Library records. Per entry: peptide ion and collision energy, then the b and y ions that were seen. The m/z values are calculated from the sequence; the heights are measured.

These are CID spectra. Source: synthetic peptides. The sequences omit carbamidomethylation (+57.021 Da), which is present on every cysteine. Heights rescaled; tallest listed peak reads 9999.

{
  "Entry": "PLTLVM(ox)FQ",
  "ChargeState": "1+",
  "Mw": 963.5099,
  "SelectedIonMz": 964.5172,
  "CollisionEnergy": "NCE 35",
  "mz": [294.145,312.192,425.276,441.180,524.344,540.249,653.333,671.380,754.380,818.448],
  "rel_int": [1400,400,1899,2199,4299,1300,3000,3701,5297,9999],
  "ann": ["y2+","b3+","b4+","y3+","b5+","y4+","y5+","b6+","y6+","b7+"]
}

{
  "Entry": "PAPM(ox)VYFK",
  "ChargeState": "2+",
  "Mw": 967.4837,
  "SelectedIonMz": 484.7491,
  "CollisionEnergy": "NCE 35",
  "mz": [169.097,294.181,400.704,436.223,457.245,512.254,556.313,675.317,703.348,800.401,822.385,871.438],
  "rel_int": [1500,200,9301,500,300,200,200,300,100,9999,400,600],
  "ann": ["b2+","y2+","y6++","y7++","y3+","b5+","y4+","b6+","y5+","y6+","b7+","y7+"]
}

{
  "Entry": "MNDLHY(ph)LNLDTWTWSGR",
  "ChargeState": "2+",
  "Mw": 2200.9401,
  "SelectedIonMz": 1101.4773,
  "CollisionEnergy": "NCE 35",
  "mz": [319.172,361.118,474.202,505.252,541.212,561.272,597.754,606.299,611.261,618.294,655.268,674.836,792.379,796.351,798.831,849.355,854.290,864.880,893.426,921.422,942.395,967.374,978.936,985.911,1008.453,1014.422,1035.957,1081.417,1121.537,1194.501,1235.580,1309.528,1348.664,1410.576,1591.694,1596.655,1697.703,1728.753,1883.782,1970.814],
  "rel_int": [500,200,200,1600,100,200,200,2700,2600,300,100,200,2500,500,200,200,4799,5200,9999,5200,400,5000,2600,400,6801,700,1800,3000,2800,3701,6601,6098,7797,900,5400,900,200,1300,500,100],
  "ann": ["y3+","b3+","b4+","y4+","b8++","y9++","b9++","y5+","b5+","y10++","b10++","y11++","y6+","y12++","b12++","b13++","b6+","y13++","y7+","y14++","b14++","b7+","y15++","b15++","y8+","b16++","y16++","b8+","y9+","b9+","y10+","b10+","y11+","b11+","y12+","b12+","b13+","y13+","b14+","b15+"]
}

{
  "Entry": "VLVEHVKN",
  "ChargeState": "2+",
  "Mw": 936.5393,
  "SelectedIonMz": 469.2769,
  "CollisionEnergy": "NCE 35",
  "mz": [213.160,249.145,312.228,313.666,360.224,363.201,403.250,419.743,441.271,497.283,578.330,626.326,725.394,838.478],
  "rel_int": [4799,200,900,400,1400,6000,300,9999,800,3000,900,3601,8398,700],
  "ann": ["b2+","y4++","b3+","y5++","y3+","y6++","b7++","y7++","b4+","y4+","b5+","y5+","y6+","y7+"]
}

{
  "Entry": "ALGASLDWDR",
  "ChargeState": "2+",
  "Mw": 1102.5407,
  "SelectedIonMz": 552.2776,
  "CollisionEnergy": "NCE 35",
  "mz": [175.119,185.128,242.150,290.146,313.187,396.188,400.219,460.217,476.225,513.303,516.759,591.252,628.330,704.336,791.368,814.409,862.405,919.427,929.436],
  "rel_int": [200,1400,1300,500,1400,200,1100,1800,1700,1700,1200,4299,900,3000,6801,400,1000,9999,500],
  "ann": ["y1+","b2+","b3+","y2+","b4+","y6++","b5+","y8++","y3+","b6+","y9++","y4+","b7+","y5+","y6+","b8+","y7+","y8+","b9+"]
}

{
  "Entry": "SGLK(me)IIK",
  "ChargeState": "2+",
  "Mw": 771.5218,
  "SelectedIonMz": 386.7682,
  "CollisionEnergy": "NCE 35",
  "mz": [145.061,147.113,258.145,260.197,314.741,343.252,373.281,400.255,513.340,515.392,626.424,628.476,685.497],
  "rel_int": [100,2400,100,500,800,1100,400,200,3000,800,9999,700,200],
  "ann": ["b2+","y1+","b3+","y2+","y5++","y6++","y3+","b4+","b5+","y4+","b6+","y5+","y6+"]
}

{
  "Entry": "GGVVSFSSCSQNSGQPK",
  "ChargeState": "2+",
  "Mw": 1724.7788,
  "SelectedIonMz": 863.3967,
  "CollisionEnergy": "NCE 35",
  "mz": [244.166,313.187,372.224,400.219,429.246,503.225,516.278,547.287,590.257,630.321,634.320,663.791,707.307,721.352,756.841,758.379,806.375,845.411,881.382,968.414,1005.442,1092.474,1096.473,1179.506,1210.516,1297.548,1326.574,1354.569,1413.606,1482.628],
  "rel_int": [1100,700,600,800,1500,200,1899,1000,400,3000,900,200,1500,1000,2300,1700,200,8998,900,500,4299,6401,1100,7797,1300,1500,3200,1000,3701,9999],
  "ann": ["y2+","b4+","y3+","b5+","y4+","y9++","y5+","b6+","y11++","y6+","b7+","y12++","y13++","b8+","y14++","y7+","y15++","y8+","b9+","b10+","y9+","y10+","b11+","y11+","b12+","b13+","y12+","b14+","y13+","b15+"]
}

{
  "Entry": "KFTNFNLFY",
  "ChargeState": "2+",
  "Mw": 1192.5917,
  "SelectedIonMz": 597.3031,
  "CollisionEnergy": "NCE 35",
  "mz": [182.081,276.171,329.150,377.218,433.232,442.234,491.261,506.766,556.277,638.330,703.345,752.373,817.388,865.457,918.436,1012.525],
  "rel_int": [1999,300,3899,400,1200,500,300,3798,800,1000,400,900,300,7099,100,9999],
  "ann": ["y1+","b2+","y2+","b3+","b7++","y3+","b4+","b8++","y4+","b5+","y5+","b6+","y6+","b7+","y7+","b8+"]
}

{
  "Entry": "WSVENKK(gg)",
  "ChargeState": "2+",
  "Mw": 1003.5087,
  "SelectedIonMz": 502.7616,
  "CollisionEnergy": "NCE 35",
  "mz": [261.156,274.119,316.672,366.206,372.687,373.187,389.251,409.722,616.273,632.336,731.405,744.367,818.437],
  "rel_int": [2700,3798,300,800,700,1000,3300,2199,2900,6498,9999,1300,2800],
  "ann": ["y1+","b2+","y4++","y5++","b6++","b3+","y2+","y6++","b5+","y4+","y5+","b6+","y6+"]
}

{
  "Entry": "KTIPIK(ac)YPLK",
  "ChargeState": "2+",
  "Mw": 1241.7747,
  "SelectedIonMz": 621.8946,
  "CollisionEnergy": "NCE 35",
  "mz": [230.150,343.234,357.250,450.781,492.300,507.323,520.313,553.371,690.419,723.476,803.503,886.540,900.555,1013.639,1096.677,1114.687],
  "rel_int": [200,900,400,1100,200,600,500,100,400,300,300,600,9999,1700,1100,2700],
  "ann": ["b2+","b3+","y3+","y7++","b8++","y8++","y4+","b5+","y5+","b6+","y6+","b7+","y7+","y8+","b9+","y9+"]
}

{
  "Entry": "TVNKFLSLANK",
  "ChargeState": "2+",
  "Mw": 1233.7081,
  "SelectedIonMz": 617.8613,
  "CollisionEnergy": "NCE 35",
  "mz": [201.123,261.156,315.166,332.193,443.261,445.277,452.269,460.782,487.787,517.803,532.309,544.809,567.338,590.330,645.393,703.414,790.446,792.461,903.530,920.556,974.567,1034.599,1088.610],
  "rel_int": [900,1100,900,1100,1000,1000,200,300,100,9999,4299,300,800,2400,4299,2500,500,9198,800,1700,1000,3200,600],
  "ann": ["b2+","y2+","b3+","y3+","b4+","y4+","b8++","y8++","b9++","y9++","y5+","b10++","y10++","b5+","y6+","b6+","b7+","y7+","b8+","y8+","b9+","y9+","b10+"]
}

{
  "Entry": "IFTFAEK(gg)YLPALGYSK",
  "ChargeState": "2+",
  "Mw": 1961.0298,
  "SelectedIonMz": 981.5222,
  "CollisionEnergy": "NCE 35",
  "mz": [362.207,397.208,454.230,567.314,580.313,627.348,638.351,691.869,709.356,727.388,735.404,800.922,848.488,851.446,924.980,951.493,1011.551,1114.557,1227.641,1253.689,1324.694,1382.731,1395.731,1453.769,1508.815,1565.836,1600.837,1701.885,1728.900],
  "rel_int": [100,300,1400,700,200,100,400,600,500,300,9999,1200,2900,1300,3100,1500,2800,1300,4299,1300,200,1200,400,1000,900,200,200,100,300],
  "ann": ["b3+","y3+","y4+","y5+","b5+","y10++","y6+","y11++","b6+","y12++","y7+","y13++","y8+","y14++","y15++","b7+","y9+","b8+","b9+","y10+","b10+","y11+","b11+","y12+","b12+","b13+","y13+","y14+","b14+"]
}

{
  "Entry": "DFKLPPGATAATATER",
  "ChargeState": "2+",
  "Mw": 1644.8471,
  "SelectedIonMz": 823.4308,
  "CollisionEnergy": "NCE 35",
  "mz": [391.198,476.246,504.282,523.267,571.794,585.811,601.334,628.336,648.331,692.383,736.375,765.917,948.474,1045.527,1142.580,1255.664],
  "rel_int": [500,200,3100,100,2600,100,200,400,200,500,200,2199,200,700,9999,700],
  "ann": ["b3+","y4+","b4+","y11++","y12++","b12++","b5+","y13++","y6+","y14++","b15++","y15++","y10+","y11+","y12+","y13+"]
}

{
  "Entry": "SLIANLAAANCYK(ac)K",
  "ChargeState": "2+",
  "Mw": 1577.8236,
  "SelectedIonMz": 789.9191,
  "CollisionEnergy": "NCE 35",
  "mz": [314.207,317.218,385.245,480.282,499.287,597.800,612.372,633.319,640.312,683.409,689.861,716.866,754.446,825.483,896.429,939.526,967.467,1080.551,1099.556,1194.594,1262.620,1265.631,1378.715,1432.725],
  "rel_int": [500,700,400,1200,500,200,2400,1000,2800,1500,1800,100,9799,9999,9599,1000,9799,1600,900,2099,800,1500,200,3798],
  "ann": ["b3+","y2+","b4+","y3+","b5+","y10++","b6+","y11++","y4+","b7+","y12++","b13++","b8+","b9+","y7+","b10+","y8+","y9+","b11+","y10+","b12+","y11+","y12+","b13+"]
}